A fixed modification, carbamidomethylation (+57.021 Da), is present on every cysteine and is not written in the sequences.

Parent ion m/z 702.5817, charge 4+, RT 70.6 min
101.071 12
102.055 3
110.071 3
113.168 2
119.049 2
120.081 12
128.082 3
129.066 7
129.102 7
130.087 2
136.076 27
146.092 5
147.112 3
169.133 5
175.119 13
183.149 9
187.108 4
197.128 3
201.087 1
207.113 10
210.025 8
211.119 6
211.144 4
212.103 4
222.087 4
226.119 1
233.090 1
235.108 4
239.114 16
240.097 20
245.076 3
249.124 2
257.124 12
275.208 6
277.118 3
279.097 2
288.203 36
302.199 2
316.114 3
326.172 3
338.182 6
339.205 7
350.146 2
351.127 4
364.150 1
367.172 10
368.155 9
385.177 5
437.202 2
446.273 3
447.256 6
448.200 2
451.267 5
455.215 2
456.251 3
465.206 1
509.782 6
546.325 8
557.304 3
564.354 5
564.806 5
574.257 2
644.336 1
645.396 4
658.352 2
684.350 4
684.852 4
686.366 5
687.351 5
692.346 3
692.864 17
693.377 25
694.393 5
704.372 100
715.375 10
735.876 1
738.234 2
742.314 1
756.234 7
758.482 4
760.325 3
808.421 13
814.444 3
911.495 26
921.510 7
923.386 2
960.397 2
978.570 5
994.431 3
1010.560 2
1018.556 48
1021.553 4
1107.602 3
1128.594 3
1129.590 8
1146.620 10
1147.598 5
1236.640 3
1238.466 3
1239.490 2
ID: YDSVHGTYAEDVSFEEGYLVVGDKK (90%)
Modifications: none
Elemental formula: C126H183N29O44
Theoretical neutral mass: 2806.2974 Da
Intensity explained: 16%
Cleavages seen: 15 of 24
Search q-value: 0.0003
Protein match: Glyceraldehyde 3-phosphate dehydrogenase NAD(P) binding domain-containing protein (PTTT1_LOCUS20988, A0A8J9S5M9)
Marked peaks: 147.112 is y1 | 275.208 is y2 | 447.256 is y4 | 546.325 is y5 | 645.396 is y6 | 758.482 is y7 | 978.570 is y9 | 1107.602 is y10 | 1236.640 is y11 | 735.876 is y13++ | 279.097 is b2 | 465.206 is b4 | 760.325 is b7 | 923.386 is b8 | 994.431 is b9 | 129.102 is y1-H2O | 130.087 is y1-NH3 | 187.108 is y3-NH3++ | 742.314 is b7-H2O | 437.202 is a4 | 102.055 is imm. E | 110.071 is imm. H | 120.081 is imm. F | 136.076 is imm. Y

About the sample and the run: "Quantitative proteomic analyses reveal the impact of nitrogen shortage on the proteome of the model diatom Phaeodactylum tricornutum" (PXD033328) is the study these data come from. The analysed material came from Phaeodactylum tricornutum. Experimental condition: strain: Pt1 CCMP2561; material: cells; time: 7 days. Proteolytic enzyme: trypsin. Mass spectrometer Q Exactive HF, fragmentation HCD.